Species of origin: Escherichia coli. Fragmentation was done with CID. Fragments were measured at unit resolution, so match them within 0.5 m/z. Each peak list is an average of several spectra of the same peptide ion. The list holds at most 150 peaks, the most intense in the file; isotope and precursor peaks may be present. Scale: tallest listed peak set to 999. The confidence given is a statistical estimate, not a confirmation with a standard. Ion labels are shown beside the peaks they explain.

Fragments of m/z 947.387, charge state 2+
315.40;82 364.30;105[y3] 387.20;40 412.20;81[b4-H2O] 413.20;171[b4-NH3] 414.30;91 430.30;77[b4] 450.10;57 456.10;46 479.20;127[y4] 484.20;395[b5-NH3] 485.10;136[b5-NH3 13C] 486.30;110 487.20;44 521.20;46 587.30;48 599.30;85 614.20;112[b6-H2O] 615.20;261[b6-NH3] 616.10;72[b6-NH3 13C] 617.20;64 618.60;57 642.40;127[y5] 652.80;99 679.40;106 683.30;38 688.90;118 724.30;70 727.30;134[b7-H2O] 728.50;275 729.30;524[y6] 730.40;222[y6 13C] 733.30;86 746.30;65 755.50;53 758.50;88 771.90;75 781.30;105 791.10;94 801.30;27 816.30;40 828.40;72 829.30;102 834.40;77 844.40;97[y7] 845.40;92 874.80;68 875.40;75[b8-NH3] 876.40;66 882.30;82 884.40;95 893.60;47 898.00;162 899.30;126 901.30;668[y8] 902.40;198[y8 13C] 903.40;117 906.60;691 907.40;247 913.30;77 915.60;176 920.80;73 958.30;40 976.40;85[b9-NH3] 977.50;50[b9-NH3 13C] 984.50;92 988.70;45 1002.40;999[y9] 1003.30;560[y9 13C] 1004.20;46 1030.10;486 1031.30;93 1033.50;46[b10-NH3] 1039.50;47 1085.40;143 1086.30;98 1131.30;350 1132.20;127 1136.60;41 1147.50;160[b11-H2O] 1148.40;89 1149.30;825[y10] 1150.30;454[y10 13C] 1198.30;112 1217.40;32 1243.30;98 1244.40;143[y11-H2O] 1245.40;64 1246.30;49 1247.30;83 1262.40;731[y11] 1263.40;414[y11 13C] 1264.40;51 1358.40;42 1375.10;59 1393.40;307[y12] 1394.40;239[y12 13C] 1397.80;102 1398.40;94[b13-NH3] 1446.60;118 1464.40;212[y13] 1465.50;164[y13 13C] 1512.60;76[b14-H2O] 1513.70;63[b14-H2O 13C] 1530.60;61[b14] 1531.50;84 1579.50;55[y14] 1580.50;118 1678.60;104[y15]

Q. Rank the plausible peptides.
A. QSVDAMLM(ox)TGDSYDC(cam)GK
P(correct): 0.99
Runners-up: none found

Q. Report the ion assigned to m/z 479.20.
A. At m/z 479.20 the ion is y4, which denotes the last 4 residues (DCGK), charge 1+.

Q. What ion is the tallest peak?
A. The peak at m/z 1002.40 is the ion y9, which here means the last 9 residues (TGDSYDCGK), charge 1+.

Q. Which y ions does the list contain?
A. y3, y4, y5, y6, y7, y8, y9, y10, y11, y12, y13, y14 and y15.

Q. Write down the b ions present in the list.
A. b4 and b14.